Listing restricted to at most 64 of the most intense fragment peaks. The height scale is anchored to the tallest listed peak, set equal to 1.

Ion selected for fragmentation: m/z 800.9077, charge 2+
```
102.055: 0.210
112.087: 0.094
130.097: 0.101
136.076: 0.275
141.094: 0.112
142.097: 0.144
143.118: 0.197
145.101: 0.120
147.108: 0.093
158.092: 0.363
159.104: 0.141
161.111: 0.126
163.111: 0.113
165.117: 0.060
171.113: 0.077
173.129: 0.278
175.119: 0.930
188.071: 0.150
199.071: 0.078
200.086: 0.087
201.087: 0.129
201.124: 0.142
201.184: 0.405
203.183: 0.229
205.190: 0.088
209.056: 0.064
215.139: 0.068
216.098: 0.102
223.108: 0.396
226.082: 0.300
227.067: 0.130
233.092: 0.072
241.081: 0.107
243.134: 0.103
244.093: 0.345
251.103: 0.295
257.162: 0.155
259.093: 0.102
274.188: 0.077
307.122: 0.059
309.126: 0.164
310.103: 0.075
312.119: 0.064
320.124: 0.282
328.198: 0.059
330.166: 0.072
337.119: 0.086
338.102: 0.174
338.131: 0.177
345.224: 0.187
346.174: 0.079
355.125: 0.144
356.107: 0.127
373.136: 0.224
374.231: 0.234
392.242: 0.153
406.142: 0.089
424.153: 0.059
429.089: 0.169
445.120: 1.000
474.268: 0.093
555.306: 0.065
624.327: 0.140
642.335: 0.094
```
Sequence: [+304.2054]-SYSLENEEAVR
Reliability: confident
Mods: an iTRAQ 8-plex tag on the N-terminus; Chemical formula: C61[13C]7H109N18[15N]O25; Calculated monoisotopic mass: 1599.8047 Da; Explained intensity: 30%; Cleavages seen: 7 of 10; Source protein: Kelch-like protein 11 (Klhl11, D3ZPJ1); Protein positions: 569-579; Precursor neutral mass: 1599.801 Da
Ions assigned: 175.119 is y1+, 274.188 is y2+, 345.224 is y3+, 474.268 is y4+, 392.242 is b1+, 555.306 is b2+, 642.335 is b3+, 158.092 is y1-NH3+, 257.162 is y2-NH3+, 328.198 is y3-NH3+, 624.327 is b3-H2O+, 330.166 is internal SLE, 355.125 is internal ENE-H2O, 373.136 is internal ENE, 102.055 is imm E, 112.087 is imm R-NH3, 136.076 is imm Y

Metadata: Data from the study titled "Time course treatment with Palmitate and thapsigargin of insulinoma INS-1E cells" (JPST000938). Organism of origin: Rattus rattus. Sample details: material: INS-1E insulinoma cells; strain: INS-1E. Proteolysis: trypsin. The measurements used LTQ Orbitrap Velos as the mass spectrometer and HCD for fragmentation.